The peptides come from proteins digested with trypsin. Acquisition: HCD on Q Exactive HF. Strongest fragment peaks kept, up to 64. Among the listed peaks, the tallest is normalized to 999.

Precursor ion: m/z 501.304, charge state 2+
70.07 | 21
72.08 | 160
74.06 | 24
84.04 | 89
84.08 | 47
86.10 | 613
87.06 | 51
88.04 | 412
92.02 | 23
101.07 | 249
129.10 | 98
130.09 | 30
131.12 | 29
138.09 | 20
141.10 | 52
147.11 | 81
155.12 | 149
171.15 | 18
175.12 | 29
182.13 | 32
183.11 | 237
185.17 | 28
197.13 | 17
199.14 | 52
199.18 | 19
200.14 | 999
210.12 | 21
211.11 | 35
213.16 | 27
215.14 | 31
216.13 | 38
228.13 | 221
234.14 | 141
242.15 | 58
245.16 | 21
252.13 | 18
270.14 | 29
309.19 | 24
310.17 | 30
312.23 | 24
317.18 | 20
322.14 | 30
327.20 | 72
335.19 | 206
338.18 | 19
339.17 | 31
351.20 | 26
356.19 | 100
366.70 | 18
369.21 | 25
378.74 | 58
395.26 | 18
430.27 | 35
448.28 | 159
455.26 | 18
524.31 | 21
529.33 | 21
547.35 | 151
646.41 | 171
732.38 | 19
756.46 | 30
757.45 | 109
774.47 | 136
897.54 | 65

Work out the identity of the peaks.
200.14 = a2 | 86.10 = immonium L/I | 101.07 = immonium Q | 228.13 = b2 | 335.19 = y3 | 646.41 = y6 | 72.08 = immonium V | 448.28 = y4 | 547.35 = y5 | 234.14 = y2 | 774.47 = y7 | 757.45 = y7-NH3 | 356.19 = b3 | 129.10 = y1-H2O | 84.04 = immonium Q-NH3 | 147.11 = y1 | 327.20 = internal QVV | 378.74 = y7-H2O++ | 242.15 = internal LQ | 199.14 = internal VV | 87.06 = a1 | 84.08 = immonium K-NH3 | 216.13 = y2-H2O | 211.11 = b2-NH3 | 430.27 = y4-H2O | 215.14 = internal LT | 339.17 = b3-NH3 | 130.09 = y1-NH3 | 756.46 = y7-H2O | 185.17 = internal VL-CO | 213.16 = internal VL | 74.06 = immonium T | 312.23 = internal VVL | 210.12 = b2-H2O | 529.33 = y5-H2O | 317.18 = y3-H2O | 338.18 = b3-H2O | 171.15 = internal VV-CO | 455.26 = b4 | 197.13 = internal LT-H2O

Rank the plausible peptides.
NLQVVLTSK, probability 0.99

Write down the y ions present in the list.
y1, y2, y3, y4, y5, y6 and y7.

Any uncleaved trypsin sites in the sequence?
No missed cleavages.

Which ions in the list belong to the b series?
b2, b3 and b4.